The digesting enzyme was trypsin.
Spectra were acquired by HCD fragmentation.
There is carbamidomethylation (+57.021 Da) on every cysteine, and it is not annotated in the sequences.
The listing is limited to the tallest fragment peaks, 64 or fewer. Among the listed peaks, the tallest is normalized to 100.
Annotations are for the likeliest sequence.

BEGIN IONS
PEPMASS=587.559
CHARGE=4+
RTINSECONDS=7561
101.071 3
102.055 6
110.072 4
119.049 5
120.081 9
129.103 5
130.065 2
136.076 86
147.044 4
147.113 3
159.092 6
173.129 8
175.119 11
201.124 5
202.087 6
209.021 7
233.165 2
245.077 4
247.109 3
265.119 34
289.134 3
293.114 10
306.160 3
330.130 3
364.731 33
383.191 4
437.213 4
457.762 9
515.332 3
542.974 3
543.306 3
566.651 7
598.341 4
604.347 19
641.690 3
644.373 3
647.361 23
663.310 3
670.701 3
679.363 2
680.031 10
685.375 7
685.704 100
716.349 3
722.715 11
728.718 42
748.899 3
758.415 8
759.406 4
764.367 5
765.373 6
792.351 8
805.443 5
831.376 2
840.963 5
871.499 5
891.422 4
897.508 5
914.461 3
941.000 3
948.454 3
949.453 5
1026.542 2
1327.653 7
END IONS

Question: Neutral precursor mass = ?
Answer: 2346.207 Da, which is the difference m/z − 1.00728 multiplied by 4.

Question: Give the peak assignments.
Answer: immonium Q 101.071; immonium E 102.055; immonium Y 136.076; y1 175.119; internal EN(deam) 245.077; a2 265.119; b2 293.114; y6^2+ 364.731; y8^2+ 457.762; y14^3+ 542.974; y14^3+ iso1 543.306; y15^3+ 566.651; y5-NH3 598.341; y16^3+ 604.347; y17^3+ 647.361; y12^2+ 679.363; y18^3+ 685.704; y19^3+ 728.718; y13-NH3^2+ 748.899; y14-NH3^2+ 805.443; y15-NH3^2+ 840.963; y16-NH3^2+ 897.508; y9-NH3 1026.542

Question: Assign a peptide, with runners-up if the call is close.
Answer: YEN(deam)ELALRQSVEADINGLRR, 85% or YENELALRQSVEADINGLRR at M+1, 10%
Deamidation and a 13C precursor both add about 1 Da.

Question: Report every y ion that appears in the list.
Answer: y1, y6, y8, y12, y14, y15, y16, y17, y18 and y19.

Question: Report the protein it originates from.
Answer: Keratin, type I cytoskeletal 13 (KRT13, P13646), residues 194 to 213.